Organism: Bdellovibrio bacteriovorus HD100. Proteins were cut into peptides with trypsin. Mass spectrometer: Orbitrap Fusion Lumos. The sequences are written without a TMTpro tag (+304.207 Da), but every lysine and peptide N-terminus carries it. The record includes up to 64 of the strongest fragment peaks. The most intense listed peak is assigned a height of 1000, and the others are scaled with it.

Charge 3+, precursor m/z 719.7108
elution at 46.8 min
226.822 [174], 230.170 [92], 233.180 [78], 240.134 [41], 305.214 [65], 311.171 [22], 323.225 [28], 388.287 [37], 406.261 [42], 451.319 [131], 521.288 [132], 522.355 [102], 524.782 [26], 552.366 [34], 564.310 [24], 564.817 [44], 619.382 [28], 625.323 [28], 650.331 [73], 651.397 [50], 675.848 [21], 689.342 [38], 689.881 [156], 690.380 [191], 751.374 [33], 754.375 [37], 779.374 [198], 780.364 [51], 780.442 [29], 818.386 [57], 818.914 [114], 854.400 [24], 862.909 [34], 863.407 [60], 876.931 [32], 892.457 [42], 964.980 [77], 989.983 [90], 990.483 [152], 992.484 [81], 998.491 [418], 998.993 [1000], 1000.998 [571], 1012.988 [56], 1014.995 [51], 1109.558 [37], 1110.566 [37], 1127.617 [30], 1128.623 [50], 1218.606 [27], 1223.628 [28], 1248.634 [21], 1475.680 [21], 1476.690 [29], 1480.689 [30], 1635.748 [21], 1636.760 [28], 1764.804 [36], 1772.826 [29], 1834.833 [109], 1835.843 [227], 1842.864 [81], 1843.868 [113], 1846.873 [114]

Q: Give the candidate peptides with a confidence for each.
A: TDEEIRAEEEEAK (confidence 0.99)

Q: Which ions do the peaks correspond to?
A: b4 (779.374); y9++ 13C (690.380); y9++ (689.881); b2 (521.288); y1 (451.319); y11++ (818.914); y2 (522.355); b3 (650.331); whole tag (305.214); b11++ (818.386); y3 (651.397); b1 (406.261); b5 (892.457); b9++ (689.342); y7 13C (1110.566); y7 (1109.558); a4 (751.374); y4 (780.442); b11 13C (1636.760); b6++ (524.782); b8 (1248.634); b11 (1635.748)

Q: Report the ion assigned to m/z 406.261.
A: m/z 406.261 corresponds to b1, i.e. the first residue (T), charge 1+.

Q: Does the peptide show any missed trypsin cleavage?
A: 1, located after R6.

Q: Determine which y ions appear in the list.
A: y1, y2, y3, y4, y7, y9 and y11.

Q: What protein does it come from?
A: ATP-dependent Clp protease ATP-binding subunit ClpX (clpX, Q6MH12), residues 414 to 426.